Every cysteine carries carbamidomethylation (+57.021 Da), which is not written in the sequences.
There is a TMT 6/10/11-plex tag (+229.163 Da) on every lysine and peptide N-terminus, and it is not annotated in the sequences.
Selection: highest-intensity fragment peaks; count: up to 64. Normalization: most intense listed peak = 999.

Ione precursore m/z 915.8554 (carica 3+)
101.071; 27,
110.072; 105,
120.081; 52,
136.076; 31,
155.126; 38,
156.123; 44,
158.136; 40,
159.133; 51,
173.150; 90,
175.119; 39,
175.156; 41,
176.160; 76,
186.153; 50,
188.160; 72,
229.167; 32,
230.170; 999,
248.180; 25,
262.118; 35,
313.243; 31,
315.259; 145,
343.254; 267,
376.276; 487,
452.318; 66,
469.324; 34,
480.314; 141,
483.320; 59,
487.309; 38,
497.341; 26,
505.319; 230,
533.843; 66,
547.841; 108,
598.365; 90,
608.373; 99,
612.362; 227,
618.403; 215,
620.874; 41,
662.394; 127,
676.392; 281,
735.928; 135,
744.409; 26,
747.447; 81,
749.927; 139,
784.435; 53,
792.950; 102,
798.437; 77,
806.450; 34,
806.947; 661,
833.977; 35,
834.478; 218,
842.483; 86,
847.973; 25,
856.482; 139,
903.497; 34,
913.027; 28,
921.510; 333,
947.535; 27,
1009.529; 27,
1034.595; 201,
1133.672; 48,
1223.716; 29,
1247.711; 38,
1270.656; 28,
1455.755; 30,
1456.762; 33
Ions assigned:
- 101.071: Q immonium
- 110.072: H immonium
- 120.081: F immonium
- 230.170: cleaved tag
- 262.118: int. FN
- 315.259: a1
- 343.254: b1
- 376.276: y1
- 452.318: a2
- 480.314: b2
- 483.320: b4++
- 487.309: y2-H2O
- 505.319: y2
- 547.841: b5++
- 608.373: b3
- 612.362: b6++
- 618.403: y3
- 676.392: b7++
- 744.409: int. QKEE
- 747.447: y4
- 749.927: b8++
- 798.437: b9-NH3++
- 806.947: b9++
- 834.478: y5
- 847.973: b10-NH3++
- 856.482: b10++
- 903.497: y6-H2O
- 913.027: b11++
- 921.510: y6
- 947.535: b12-H2O++
- 1034.595: y7
- 1133.672: y8
- 1223.716: b6
- 1247.711: y9
Ranked matches:
1) LHQKEEQFNVLSSELEK (confidence 99%)
Mods: only the fixed ones; Molecular formula: C114[13C]12H204N27[15N]3O37; Monoisotopic mass: 2744.5317 Da; Precursor mass error: +4.6 ppm; Share of listed intensity explained: 78%; Backbone bonds with an ion: 16 of 16; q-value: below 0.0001; Protein match: CAP-Gly domain-containing linker protein 1 (Clip1, Q922J3); Location: 834-850; Taxon: Mus musculus; Neutral mass: 2744.544 Da; Residues the ladder does not order: none

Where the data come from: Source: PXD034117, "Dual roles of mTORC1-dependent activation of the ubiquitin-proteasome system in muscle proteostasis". The analysed material came from Mus musculus. Sample details: material: skeletal muscle. The protease here was trypsin. Analysis was carried out on Q Exactive HF.